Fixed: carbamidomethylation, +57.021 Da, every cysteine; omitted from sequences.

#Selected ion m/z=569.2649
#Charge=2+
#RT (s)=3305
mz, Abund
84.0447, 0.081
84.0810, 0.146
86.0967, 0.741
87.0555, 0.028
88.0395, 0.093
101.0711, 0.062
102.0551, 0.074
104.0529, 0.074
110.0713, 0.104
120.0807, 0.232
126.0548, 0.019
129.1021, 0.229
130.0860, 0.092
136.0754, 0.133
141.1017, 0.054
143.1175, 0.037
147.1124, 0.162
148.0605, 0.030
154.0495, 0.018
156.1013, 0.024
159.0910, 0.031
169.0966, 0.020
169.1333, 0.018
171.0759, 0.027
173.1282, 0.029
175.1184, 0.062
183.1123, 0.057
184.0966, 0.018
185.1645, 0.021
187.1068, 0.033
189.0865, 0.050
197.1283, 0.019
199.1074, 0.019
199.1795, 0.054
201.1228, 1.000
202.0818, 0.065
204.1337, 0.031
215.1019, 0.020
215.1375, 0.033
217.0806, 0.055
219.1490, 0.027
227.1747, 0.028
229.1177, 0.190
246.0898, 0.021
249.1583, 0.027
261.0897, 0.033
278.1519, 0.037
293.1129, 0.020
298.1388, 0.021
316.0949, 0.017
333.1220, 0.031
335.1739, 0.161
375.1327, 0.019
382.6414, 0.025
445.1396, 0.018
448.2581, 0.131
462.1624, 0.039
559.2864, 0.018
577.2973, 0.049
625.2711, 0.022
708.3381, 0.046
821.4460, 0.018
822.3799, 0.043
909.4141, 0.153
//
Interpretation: DLSNMEIGMK 0.99
Elemental formula: C46H80N12O17S2; Precursor error: -4.7 ppm; Matched intensity: 71%; Source protein: Scaffold protein ILK (ILK, Q13418); Location: 394-403; Taxon: Homo sapiens; Residues the ladder does not order: D1-L2
Matched peaks: imm(E-H2O) at 84.0447 | imm(K-NH3) at 84.0810 | imm(L/I) at 86.0967 | imm(N) at 87.0555 | a1 at 88.0395 | imm(E) at 102.0551 | imm(M) at 104.0529 | y1-H2O at 129.1021 | y1-NH3 at 130.0860 | y1 at 147.1124 | a2 at 201.1228 | internal-SN at 202.0818 | b2 at 229.1177 | internal-NM at 246.0898 | internal-ME at 261.0897 | y2 at 278.1519 | b3-H2O at 298.1388 | internal-SNM at 333.1220 | y3 at 335.1739 | internal-NME at 375.1327 | y4 at 448.2581 | internal-SNME at 462.1624 | y5-H2O at 559.2864 | y5 at 577.2973 | y6 at 708.3381 | y7 at 822.3799 | y8 at 909.4141

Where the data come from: Species of origin: Homo sapiens. The sample: clinical group: rheumatoid arthritis; material: CD4+ T cells; treatment: tocilizumab; time: 4 months; method: LC-MS/MS Q Exactive. Peptide fragmentation: HCD.